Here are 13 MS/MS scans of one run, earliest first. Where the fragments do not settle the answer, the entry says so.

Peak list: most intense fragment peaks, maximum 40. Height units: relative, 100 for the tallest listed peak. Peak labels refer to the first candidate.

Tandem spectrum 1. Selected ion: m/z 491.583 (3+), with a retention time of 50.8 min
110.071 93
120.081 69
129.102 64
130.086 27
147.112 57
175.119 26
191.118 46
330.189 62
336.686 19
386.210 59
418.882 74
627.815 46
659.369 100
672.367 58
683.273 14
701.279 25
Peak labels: 147.112: y1; 659.369: y6; 330.189: y6^2; 627.815: y11^2; 418.882: y11^3; 701.279: b6; 129.102: y1-H2O; 130.086: y1-NH3; 683.273: b6-H2O; 191.118: a2; 110.071: imm(H); 120.081: imm(F)
Sequence: AFHDETLPKESAK
Probability: 90%
Chemical formula: C65H101N17O22 | Theoretical neutral mass: 1471.7307 Da

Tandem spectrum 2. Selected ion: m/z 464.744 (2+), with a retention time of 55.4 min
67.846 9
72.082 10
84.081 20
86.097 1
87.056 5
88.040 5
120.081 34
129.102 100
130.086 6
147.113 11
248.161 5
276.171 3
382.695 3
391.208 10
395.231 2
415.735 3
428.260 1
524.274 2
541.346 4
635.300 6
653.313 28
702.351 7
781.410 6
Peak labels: 147.113: y1; 248.161: y2; 395.231: y3; 524.274: y4; 653.313: y5; 781.410: y6; 391.208: y6^2; 276.171: b2; 129.102: y1-H2O; 130.086: y1-NH3; 635.300: y5-H2O; 382.695: y6-NH3^2; 84.081: imm(K-NH3); 120.081: imm(F)
Sequence: FKEEFTK
Probability: 99%
Chemical formula: C44H65N9O13 | Theoretical neutral mass: 927.4702 Da

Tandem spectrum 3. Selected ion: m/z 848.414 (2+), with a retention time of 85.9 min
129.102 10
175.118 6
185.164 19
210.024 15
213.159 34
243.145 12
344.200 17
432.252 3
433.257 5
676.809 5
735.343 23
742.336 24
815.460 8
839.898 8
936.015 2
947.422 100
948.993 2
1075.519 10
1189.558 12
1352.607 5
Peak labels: 175.118: y1; 735.343: y6; 947.422: y8; 1075.519: y9; 1189.558: y10; 676.809: y11^2; 742.336: y12^2; 213.159: b2; 344.200: b3; 185.164: a2; 839.898: precursor-NH3^2; 243.145: int NK
Sequence: VIMYNKPDGEIC[+57.0215]TR
Probability: 99%
Chemical formula: C72H118N20O23S2 | Theoretical neutral mass: 1694.8120 Da

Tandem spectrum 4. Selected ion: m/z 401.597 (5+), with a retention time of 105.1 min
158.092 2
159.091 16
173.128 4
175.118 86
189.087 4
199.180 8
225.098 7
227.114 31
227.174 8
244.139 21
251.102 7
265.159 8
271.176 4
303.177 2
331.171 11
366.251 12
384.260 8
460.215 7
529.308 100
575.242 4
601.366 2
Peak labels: 529.308: y4; 265.159: y4^2; 244.139: b2; 331.171: b3; 460.215: b4; 575.242: b5; 227.114: b2-NH3; 303.177: a3; 225.098: int SH; 251.102: int YS; 159.091: imm(W)
Sequence: SRSEDYSHLDWVPREK
Probability: 90%
Chemical formula: C87H130N26O29 | Theoretical neutral mass: 2002.9497 Da

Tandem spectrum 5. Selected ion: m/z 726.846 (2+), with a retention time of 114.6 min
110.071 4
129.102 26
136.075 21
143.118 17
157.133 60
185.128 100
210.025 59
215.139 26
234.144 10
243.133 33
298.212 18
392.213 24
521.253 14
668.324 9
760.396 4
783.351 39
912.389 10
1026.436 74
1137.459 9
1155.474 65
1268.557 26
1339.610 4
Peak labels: 234.144: y2; 392.213: y4; 521.253: y5; 668.324: y6; 783.351: y7; 912.389: y8; 1026.436: y9; 1155.474: y10; 1268.557: y11; 1339.610: y12; 185.128: b2; 298.212: b3; 129.102: y1-H2O; 1137.459: y10-H2O; 157.133: a2; 215.139: int LE-CO; 243.133: int LE
Sequence: LALENEDFESASK
Probability: 99%
Chemical formula: C62H97N15O25 | Theoretical neutral mass: 1451.6780 Da

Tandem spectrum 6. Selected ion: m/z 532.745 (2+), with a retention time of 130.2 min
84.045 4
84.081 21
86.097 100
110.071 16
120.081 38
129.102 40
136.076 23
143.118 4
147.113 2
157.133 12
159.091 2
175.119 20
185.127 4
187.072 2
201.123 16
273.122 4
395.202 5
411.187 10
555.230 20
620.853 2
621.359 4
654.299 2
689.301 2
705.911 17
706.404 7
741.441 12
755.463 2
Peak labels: 175.119: y1; 395.202: y3; 555.230: y4; 654.299: y5; 411.187: b4; 84.045: a1; 157.133: int LA-CO; 185.127: int LA; 187.072: int AD; 86.097: imm(L/I); 136.076: imm(Y)
Sequence: [-17.0265]-QLADVC[+57.0215]GYR
Probability: 98%
Chemical formula: C45H69N13O15S | Theoretical neutral mass: 1063.4757 Da

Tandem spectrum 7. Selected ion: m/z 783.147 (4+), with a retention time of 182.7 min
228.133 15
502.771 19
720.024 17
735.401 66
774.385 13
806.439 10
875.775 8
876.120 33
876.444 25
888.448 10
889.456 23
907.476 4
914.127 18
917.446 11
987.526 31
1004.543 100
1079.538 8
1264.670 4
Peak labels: 735.401: y7; 806.439: y8; 907.476: y9; 1004.543: y10; 502.771: y10^2; 889.456: b16^2; 987.526: y10-NH3
Sequence: LSYAQAIAAKPQYDWAGYQPTAPSFTGVK
Probability: 60%

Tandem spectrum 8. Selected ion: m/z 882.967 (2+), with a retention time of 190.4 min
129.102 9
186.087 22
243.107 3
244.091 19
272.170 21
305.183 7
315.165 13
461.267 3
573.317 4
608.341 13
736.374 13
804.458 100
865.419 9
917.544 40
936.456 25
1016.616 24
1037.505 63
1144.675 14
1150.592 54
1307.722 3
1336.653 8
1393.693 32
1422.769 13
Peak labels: 305.183: y3; 461.267: y5; 608.341: y6; 804.458: y8; 917.544: y9; 1016.616: y10; 1144.675: y11; 1307.722: y12; 1422.769: y13; 244.091: b3; 129.102: y1-H2O; 315.165: int GVTG
Sequence: GEGVDYQVIPVFGVTGK
Probability: 90%
Chemical formula: C81H125N19O25 | Theoretical neutral mass: 1763.9094 Da
Probable second peptide in the scan: GQGQGWLTAEYGMLPR, 2+, precursor 882.43. Ions: 186.087: b2; 243.107: b3; 272.170: y2; 573.317: y5; 865.419: y7; 936.456: y8; 1037.505: y9; 1150.592: y10; 1393.693: y12

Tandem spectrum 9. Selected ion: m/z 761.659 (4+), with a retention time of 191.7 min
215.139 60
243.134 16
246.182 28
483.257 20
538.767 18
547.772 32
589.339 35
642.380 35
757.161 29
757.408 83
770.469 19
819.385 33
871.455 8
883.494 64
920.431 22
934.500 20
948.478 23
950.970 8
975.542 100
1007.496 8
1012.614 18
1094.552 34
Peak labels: 246.182: y2; 642.380: y6; 770.469: y7; 1012.614: y9; 883.494: y16^2; 589.339: y16^3; 975.542: y18^2; 934.500: y25^3; 243.134: b2; 483.257: b8^2; 1094.552: b9; 547.772: b9^2; 948.478: b8-NH3; 538.767: b9-H2O^2; 950.970: b17-H2O^2; 1007.496: b18-H2O^2; 215.139: a2; 757.161: precursor-H2O^4; 757.408: precursor-NH3^4
Sequence: ELTQKLDHEPSPEEIATLLEKPVAEVK
Probability: 90%
Chemical formula: C135H223N33O46 | Theoretical neutral mass: 3042.6125 Da

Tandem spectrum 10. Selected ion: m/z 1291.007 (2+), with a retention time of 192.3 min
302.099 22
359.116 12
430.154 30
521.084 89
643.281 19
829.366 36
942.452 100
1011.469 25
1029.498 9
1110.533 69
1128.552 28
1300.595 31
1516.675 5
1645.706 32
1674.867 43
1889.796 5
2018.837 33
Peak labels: 643.281: b5; 829.366: b6; 942.452: b7; 1029.498: b8; 1128.552: b9; 1300.595: b11; 1516.675: b13; 1645.706: b14; 1889.796: b16; 2018.837: b17; 302.099: y3-H2O; 1011.469: b8-H2O; 1110.533: b9-H2O
Sequence: YNLHDWLSVGDTDEDEEGADDAD
Probability: 90%
Chemical formula: C107H149N27O48 | Theoretical neutral mass: 2580.0048 Da

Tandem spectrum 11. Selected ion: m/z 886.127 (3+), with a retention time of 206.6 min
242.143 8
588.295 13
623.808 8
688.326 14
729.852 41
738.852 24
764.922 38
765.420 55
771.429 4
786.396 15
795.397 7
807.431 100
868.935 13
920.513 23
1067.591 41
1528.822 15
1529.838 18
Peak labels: 807.431: y7; 920.513: y8; 1067.591: y9; 588.295: b10^2; 623.808: b11^2; 688.326: b12^2; 738.852: b13^2; 795.397: b14^2; 868.935: b15^2; 729.852: b13-H2O^2; 786.396: b14-H2O^2
Sequence: GRPHQLEELDAETLFLPYATSLR
Probability: 90%
Chemical formula: C119H186N32O37 | Theoretical neutral mass: 2655.3657 Da

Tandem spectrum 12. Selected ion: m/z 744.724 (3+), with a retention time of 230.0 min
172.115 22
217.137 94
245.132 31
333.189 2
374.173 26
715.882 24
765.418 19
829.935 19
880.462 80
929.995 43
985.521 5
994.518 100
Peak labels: 333.189: y3; 715.882: y13^2; 765.418: y14^2; 829.935: y15^2; 880.462: y16^2; 929.995: y17^2; 994.518: y18^2; 245.132: b2; 374.173: b3; 985.521: y18-H2O^2; 217.137: a2
Sequence: MIEVTEVSIAELRDALETGR
Probability: 90%
Chemical formula: C94H162N26O34S | Theoretical neutral mass: 2231.1467 Da

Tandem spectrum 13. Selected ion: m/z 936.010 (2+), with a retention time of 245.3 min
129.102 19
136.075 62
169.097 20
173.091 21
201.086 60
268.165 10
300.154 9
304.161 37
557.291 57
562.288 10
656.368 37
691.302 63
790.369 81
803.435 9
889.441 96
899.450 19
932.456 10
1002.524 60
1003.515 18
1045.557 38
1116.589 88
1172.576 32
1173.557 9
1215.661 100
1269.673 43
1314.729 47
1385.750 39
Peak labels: 562.288: y5; 803.435: y8; 932.456: y9; 1045.557: y10; 1116.589: y11; 1215.661: y12; 1314.729: y13; 1385.750: y14; 173.091: b2; 557.291: b6; 656.368: b7; 129.102: y1-H2O; 268.165: b3-H2O; 201.086: int EA
Sequence: TAIEAAVVALEAAVKGDDK
Probability: 99%
Chemical formula: C81H139N21O29 | Theoretical neutral mass: 1870.0048 Da

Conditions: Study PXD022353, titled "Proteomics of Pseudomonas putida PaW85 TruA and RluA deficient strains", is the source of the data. Organism: Pseudomonas putida KT2440. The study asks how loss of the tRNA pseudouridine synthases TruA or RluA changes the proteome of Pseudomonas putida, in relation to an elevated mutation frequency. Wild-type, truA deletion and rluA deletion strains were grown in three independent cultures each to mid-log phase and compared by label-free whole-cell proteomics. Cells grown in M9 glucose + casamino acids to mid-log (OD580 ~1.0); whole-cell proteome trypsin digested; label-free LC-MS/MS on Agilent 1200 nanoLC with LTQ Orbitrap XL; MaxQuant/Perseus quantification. Enzyme: trypsin. The experiment used LTQ Orbitrap XL as its mass spectrometer.